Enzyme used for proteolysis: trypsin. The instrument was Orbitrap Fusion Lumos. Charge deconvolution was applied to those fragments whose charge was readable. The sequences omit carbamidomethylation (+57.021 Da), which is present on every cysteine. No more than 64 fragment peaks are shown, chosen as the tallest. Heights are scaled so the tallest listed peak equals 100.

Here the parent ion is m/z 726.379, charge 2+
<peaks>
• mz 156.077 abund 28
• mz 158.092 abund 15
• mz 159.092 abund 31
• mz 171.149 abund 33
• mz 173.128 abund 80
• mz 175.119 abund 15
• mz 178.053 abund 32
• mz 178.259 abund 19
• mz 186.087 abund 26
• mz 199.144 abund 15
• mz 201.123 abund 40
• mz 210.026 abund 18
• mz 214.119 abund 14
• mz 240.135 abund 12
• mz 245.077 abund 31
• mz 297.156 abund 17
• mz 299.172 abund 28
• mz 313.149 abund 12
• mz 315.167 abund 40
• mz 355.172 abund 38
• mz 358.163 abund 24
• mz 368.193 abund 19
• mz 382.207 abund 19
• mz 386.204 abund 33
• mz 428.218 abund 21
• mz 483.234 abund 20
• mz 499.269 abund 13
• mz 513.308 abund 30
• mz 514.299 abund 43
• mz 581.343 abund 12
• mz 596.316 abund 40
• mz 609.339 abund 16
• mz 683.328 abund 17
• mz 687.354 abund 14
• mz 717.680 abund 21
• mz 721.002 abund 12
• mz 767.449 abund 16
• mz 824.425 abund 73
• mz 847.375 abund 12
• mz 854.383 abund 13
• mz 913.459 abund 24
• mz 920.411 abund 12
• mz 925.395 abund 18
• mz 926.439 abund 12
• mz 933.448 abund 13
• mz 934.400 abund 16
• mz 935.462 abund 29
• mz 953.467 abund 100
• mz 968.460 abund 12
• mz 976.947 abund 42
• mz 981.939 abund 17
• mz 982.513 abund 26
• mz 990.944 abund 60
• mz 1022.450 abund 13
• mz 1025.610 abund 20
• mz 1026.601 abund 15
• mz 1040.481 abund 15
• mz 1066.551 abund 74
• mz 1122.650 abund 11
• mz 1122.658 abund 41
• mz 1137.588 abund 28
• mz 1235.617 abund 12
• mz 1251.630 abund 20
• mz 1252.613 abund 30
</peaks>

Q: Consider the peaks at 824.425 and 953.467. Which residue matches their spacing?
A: They sit 129.042 apart, and that matches glutamate (E) (residue mass 129.043).

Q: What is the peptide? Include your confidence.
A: TVNALEVELQAQH
Posterior probability: 0.99

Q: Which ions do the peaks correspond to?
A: y1 156.08, int NA-CO 158.09, a2 173.13, int NA 186.09, b2 201.12, int VN 214.12, b3-H2O 297.16, int NAL 299.17, b3 315.17, y3 355.17, int EVE 358.16, b4-H2O 368.19, b4 386.20, y4 483.23, y5 596.32, y7 824.43, y8-H2O 935.46, y8 953.47, y9 1066.55, y10 1137.59, y11 1251.63

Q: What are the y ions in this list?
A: y1, y3, y4, y5, y7, y8, y9, y10 and y11.

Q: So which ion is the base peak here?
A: Assignment for m/z 953.467: y8, i.e. the last 8 residues (EVELQAQH), charge 1+.

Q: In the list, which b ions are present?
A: b2, b3 and b4.

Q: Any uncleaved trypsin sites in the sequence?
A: Missed sites: 0.